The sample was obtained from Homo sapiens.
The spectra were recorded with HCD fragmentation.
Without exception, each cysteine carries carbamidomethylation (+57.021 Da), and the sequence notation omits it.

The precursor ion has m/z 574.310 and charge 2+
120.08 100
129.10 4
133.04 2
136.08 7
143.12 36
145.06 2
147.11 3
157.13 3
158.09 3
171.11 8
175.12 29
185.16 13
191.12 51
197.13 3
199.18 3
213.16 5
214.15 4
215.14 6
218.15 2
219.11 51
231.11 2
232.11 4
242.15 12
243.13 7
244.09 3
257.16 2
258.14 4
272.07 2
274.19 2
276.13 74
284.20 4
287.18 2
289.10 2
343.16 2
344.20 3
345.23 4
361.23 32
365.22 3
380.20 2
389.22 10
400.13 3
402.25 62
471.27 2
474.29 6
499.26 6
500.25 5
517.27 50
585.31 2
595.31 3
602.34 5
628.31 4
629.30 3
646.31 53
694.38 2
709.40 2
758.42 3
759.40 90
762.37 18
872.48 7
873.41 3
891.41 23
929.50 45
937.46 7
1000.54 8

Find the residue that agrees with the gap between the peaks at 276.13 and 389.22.
The distance between the peaks is 113.09, which fits the residue mass of leucine or isoleucine (L/I), 113.08.

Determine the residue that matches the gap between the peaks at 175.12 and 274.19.
Between the peaks lies a gap of 99.07, matching valine (V), for which the residue mass is 99.07.

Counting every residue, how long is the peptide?
11 residues.

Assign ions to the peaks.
{"120.08": "Imm-F", "143.12": "int. GI-CO", "158.09": "y1-NH3", "171.11": "int. GI", "175.12": "y1", "191.12": "a2", "215.14": "int. LE-CO", "219.11": "b2", "242.15": "int. AGI", "243.13": "int. LE", "244.09": "int. N(+0.98)GA", "257.16": "y2-NH3", "274.19": "y2", "276.13": "b3", "284.20": "int. GIL", "343.16": "int. N(+0.98)GAV", "345.23": "y3", "380.20": "y7²⁺", "389.22": "b4", "402.25": "y4", "500.25": "y5-NH3", "517.27": "y5", "628.31": "y6-H2O", "646.31": "y6", "759.40": "y7", "872.48": "y8", "929.50": "y9", "1000.54": "y10"}

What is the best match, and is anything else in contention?
#1 FAGILEN(+0.98)GAVR (0.99)

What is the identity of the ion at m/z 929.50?
The m/z 929.50 peak is y9, meaning the last 9 residues (GILENGAVR), charge 1+.

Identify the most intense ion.
You are looking at Imm-F at m/z 120.08, which corresponds to the immonium ion of phenylalanine.

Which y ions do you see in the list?
y1, y2, y3, y4, y5, y6, y7, y8, y9 and y10.

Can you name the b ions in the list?
b2, b3 and b4.